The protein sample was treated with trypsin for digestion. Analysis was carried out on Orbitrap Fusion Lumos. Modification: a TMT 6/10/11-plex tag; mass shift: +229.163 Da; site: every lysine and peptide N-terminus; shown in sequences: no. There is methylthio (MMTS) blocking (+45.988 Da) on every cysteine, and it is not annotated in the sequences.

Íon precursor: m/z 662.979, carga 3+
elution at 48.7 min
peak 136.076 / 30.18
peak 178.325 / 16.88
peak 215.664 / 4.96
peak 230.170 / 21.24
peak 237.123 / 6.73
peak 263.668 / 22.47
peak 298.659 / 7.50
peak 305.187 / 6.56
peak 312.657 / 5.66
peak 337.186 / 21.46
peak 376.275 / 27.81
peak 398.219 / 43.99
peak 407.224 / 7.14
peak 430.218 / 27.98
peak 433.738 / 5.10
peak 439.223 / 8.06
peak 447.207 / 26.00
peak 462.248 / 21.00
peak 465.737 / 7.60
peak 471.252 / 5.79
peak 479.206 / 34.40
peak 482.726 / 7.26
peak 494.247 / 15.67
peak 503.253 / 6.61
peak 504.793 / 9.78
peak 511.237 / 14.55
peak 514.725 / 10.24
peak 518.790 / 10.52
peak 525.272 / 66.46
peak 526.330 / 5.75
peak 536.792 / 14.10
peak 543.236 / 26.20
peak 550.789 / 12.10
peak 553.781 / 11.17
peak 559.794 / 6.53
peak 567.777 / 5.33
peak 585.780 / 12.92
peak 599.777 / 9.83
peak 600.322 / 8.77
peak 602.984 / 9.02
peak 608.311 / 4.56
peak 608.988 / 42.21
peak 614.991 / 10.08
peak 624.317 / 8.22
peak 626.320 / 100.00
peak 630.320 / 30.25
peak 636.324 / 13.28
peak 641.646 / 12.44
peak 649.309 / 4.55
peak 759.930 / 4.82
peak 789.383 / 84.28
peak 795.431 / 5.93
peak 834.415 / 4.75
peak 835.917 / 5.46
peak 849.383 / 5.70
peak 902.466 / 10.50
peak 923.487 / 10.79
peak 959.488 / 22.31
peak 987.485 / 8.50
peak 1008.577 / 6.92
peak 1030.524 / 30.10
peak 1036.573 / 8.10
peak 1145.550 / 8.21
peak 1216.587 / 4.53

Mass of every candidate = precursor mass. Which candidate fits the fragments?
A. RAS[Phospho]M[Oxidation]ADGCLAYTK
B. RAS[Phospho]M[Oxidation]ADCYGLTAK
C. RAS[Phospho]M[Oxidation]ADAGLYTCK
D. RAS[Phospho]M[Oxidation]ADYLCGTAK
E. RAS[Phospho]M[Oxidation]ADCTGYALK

RAS[Phospho]M[Oxidation]ADAGLYTCK, choice C. A count of matched b and y ions gives 7 for A, 7 for B, 14 for C, 7 for D and 7 for E.

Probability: 0.99
Matched peaks:
376.275: y1
525.272: y2
626.320: y3
789.383: y4
902.466: y5
959.488: y6
1030.524: y7
1145.550: y8
1216.587: y9
312.657: b3++
479.206: b6++
514.725: b7++
543.236: b8++
599.777: b9++
608.311: y3-H2O
526.330: b3-H3PO4
263.668: b3-H3PO4++
337.186: b4-H3PO4++
430.218: b6-H3PO4++
465.737: b7-H3PO4++
987.485: b8-H3PO4
494.247: b8-H3PO4++
550.789: b9-H3PO4++
630.320: precursor-H3PO4+++
641.646: precursor-CH4SO+++
136.076: immonium Y
230.170: tag ion